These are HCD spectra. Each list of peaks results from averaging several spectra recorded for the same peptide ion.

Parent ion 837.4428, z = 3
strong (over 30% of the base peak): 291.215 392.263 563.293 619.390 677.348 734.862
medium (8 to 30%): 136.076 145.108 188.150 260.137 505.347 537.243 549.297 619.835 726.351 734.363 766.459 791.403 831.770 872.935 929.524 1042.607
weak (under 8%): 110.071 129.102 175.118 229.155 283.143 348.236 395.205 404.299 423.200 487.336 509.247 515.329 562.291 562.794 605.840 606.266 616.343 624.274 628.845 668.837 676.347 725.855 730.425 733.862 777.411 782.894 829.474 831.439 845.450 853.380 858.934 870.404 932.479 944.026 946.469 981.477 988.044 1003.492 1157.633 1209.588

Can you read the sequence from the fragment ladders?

The uncharged mass of the precursor at m/z 837.4428 (3+) is 2509.307 Da.

In the y series, reading runs from the C-terminus and begins at water plus a proton (19.018):
y1 291.215: +272.197 = K(+144.10)
y2 392.263: +101.048 = T
y3 505.347: +113.084 = L/I
y4 619.390: +114.043 = N
y5 766.459: +147.069 = F
y6 929.524: +163.065 = Y
y7 1042.607: +113.083 = L/I
y8 1157.633: +115.026 = D
The last y ion falls 1352.68 short of MH+, which corresponds to a gap, not read here

b series, read from the N-terminus, starting from a proton (1.007):
b1 260.137: +259.130 = D with the terminal +144.10
b2 423.200: +163.063 = Y
b3 537.243: +114.043 = N
b4 624.274: +87.031 = S
b6 853.380: +229.106 = tentatively Q + T, order unknown

Across the two ladders, b 853.380 to the complement of y 1157.633: 500.31 = a gap, not read here

Combined: [+144.1021]-DYNS<gap 229.106><gap 500.31>DLYFNLTK[+144.1021]. These steps give only the mass of each gap. Each L may be isoleucine.

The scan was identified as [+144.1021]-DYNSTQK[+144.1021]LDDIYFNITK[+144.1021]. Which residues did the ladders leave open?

- TQ: calculated 229.106, observed 229.106
- K[+144.1021]LD: calculated 500.308, observed 500.31
The peptide's calculated mass is 2509.307 Da.

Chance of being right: 99%
Fragment matches: 291.215 y1, 392.263 y2, 505.347 y3, 619.390 y4, 766.459 y5, 929.524 y6, 1042.607 y7, 1157.633 y8, 829.474 y11++, 944.026 y13++, 260.137 b1, 423.200 b2, 537.243 b3, 624.274 b4, 853.380 b6, 563.293 b7++, 619.835 b8++, 677.348 b9++, 734.862 b10++, 791.403 b11++, 872.935 b12++, 946.469 b13++, 1003.492 b14++, 487.336 y3-H2O, 606.266 b4-H2O, 668.837 b9-NH3++, 725.855 b10-H2O++, 726.351 b10-NH3++, 782.894 b11-NH3++, 395.205 a2, 509.247 a3, 831.439 prec-H2O+++, 831.770 prec-NH3+++, 616.343 int(K[+144.1021]LDD), 136.076 imm(Y), 145.108 whole tag